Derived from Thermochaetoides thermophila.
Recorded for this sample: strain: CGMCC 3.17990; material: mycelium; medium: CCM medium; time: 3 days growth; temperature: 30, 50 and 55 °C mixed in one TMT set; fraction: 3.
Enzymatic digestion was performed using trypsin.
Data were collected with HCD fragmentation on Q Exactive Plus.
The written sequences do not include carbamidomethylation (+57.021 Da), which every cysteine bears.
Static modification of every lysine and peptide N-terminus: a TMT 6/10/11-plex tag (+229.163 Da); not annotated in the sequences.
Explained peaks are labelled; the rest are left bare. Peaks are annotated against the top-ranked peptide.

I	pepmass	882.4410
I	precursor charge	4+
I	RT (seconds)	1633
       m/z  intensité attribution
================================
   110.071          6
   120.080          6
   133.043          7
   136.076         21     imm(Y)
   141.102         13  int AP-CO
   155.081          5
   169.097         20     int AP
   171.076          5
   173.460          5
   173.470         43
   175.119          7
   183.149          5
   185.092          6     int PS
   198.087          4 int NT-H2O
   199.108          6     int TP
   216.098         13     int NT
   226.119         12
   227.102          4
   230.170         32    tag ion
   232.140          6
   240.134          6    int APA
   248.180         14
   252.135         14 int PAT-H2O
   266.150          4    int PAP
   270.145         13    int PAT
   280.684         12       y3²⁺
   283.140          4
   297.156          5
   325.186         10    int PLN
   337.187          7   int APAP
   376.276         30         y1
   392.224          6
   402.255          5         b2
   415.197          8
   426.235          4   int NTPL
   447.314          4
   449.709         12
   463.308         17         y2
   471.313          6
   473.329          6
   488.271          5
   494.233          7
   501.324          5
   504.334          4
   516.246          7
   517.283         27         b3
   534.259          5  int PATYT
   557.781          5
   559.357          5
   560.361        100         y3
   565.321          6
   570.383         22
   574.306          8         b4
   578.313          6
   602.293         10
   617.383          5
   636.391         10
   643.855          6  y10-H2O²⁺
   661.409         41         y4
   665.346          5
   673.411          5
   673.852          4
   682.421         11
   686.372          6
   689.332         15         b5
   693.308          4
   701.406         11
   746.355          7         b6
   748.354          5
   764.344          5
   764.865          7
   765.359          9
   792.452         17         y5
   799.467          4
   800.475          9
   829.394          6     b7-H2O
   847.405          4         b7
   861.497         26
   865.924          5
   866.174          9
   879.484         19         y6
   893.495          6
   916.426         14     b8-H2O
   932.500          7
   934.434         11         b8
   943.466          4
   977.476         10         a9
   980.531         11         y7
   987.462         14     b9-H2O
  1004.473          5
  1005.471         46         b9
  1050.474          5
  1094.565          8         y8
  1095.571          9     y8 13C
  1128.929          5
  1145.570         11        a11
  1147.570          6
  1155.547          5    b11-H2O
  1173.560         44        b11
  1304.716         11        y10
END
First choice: TAN(deam)GN(deam)GTSAPAPATYTVDSNTPLNTSMTPSK
Assignment confidence: secure, 98%
Other possibilities: nothing close
Modified residues: deamidation on N3 and deamidation on N5 | Monoisotopic mass: 3525.7187 Da | Protein: Arginase (CTHT_0049080, G0SB67) | Location: 21-51 | Neutral mass: 3525.735 Da